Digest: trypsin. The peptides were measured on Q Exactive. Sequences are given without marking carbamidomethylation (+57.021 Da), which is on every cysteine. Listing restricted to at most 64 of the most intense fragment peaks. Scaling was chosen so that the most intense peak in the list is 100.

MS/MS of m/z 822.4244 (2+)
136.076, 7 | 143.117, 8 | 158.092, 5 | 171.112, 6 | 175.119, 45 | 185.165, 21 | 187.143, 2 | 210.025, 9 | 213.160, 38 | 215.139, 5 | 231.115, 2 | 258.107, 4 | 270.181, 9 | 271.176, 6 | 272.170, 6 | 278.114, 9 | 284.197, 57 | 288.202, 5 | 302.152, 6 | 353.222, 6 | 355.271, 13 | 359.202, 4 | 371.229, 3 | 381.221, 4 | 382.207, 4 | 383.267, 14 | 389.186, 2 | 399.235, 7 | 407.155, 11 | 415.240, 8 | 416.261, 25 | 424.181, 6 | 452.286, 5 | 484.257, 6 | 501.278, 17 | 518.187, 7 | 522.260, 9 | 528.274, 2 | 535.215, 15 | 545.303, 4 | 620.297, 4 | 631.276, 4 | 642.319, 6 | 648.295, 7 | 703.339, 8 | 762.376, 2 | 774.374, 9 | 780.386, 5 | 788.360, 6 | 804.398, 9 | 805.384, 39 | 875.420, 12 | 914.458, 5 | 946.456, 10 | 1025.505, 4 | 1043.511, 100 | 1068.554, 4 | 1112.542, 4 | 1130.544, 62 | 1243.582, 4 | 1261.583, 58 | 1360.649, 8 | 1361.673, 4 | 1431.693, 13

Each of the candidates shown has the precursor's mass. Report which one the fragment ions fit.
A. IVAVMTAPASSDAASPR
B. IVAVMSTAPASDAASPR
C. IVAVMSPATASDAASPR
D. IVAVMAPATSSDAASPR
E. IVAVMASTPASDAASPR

The answer is C, IVAVMSPATASDAASPR. Matched b and y ions per candidate: 12 for A, 15 for B, 17 for C, 12 for D and 13 for E.

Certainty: confident, 99%
Peaks accounted for: internal-VA-CO (143.117), y1-NH3 (158.092), internal-VA (171.112), y1 (175.119), a2 (185.165), b2 (213.160), internal-VM (231.115), internal-DAA (258.107), internal-VAV (270.181), y2 (272.170), b3 (284.197), internal-AVM (302.152), a4 (355.271), y3 (359.202), b4 (383.267), internal-AVMS (389.186), y5-NH3 (484.257), y5 (501.278), y11(2+) (522.260), y7 (703.339), y8 (774.374), y9 (875.420), y10 (946.456), y11-H2O (1025.505), y11 (1043.511), y12-H2O (1112.542), y12 (1130.544), y13-H2O (1243.582), y13 (1261.583), y14 (1360.649), y15 (1431.693)